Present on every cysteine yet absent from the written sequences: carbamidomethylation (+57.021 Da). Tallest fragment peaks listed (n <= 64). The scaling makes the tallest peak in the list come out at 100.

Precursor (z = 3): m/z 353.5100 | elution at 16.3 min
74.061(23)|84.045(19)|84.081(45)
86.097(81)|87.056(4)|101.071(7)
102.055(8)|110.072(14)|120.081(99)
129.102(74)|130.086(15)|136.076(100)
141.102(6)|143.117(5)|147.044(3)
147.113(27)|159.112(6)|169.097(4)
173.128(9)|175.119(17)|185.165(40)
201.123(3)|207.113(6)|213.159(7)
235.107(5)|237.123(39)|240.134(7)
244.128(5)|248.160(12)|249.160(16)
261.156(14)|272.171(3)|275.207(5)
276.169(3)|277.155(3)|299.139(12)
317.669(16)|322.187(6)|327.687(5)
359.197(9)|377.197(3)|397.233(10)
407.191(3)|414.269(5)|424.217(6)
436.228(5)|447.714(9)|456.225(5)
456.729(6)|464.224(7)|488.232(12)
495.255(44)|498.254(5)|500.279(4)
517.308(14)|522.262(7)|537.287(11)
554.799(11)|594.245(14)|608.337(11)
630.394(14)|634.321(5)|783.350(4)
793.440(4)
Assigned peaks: {"147.113": "y1", "74.061": "y1^2", "248.160": "y2", "783.350": "y6", "456.225": "y7^2", "276.169": "b2", "129.102": "y1-18", "130.086": "y1-17", "488.232": "y4-17", "244.128": "y4-18^2", "447.714": "y7-17^2", "407.191": "int(KYD)", "84.045": "immonium E-18", "84.081": "immonium K-17", "101.071": "immonium Q", "102.055": "immonium E", "120.081": "immonium F", "136.076": "immonium Y"}
First choice: FKYDQETK (0.99)
Modifications: none
Elemental formula: C48H71N11O16
Precursor mass error: +0.1 ppm
Cleavages seen: 4 of 7
Precursor neutral mass: 1057.508 Da
Residues the ladder does not order: Y3-E6

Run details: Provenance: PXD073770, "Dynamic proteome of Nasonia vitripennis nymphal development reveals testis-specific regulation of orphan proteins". Organism of origin: Nasonia vitripennis. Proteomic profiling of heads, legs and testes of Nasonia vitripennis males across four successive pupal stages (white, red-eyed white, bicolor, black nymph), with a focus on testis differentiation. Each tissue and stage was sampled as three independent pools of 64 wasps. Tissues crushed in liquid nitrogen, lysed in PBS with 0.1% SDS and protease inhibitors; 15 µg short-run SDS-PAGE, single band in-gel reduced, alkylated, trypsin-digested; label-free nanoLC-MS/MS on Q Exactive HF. Proteins were digested with trypsin. The experiment used Q Exactive HF as its mass spectrometer.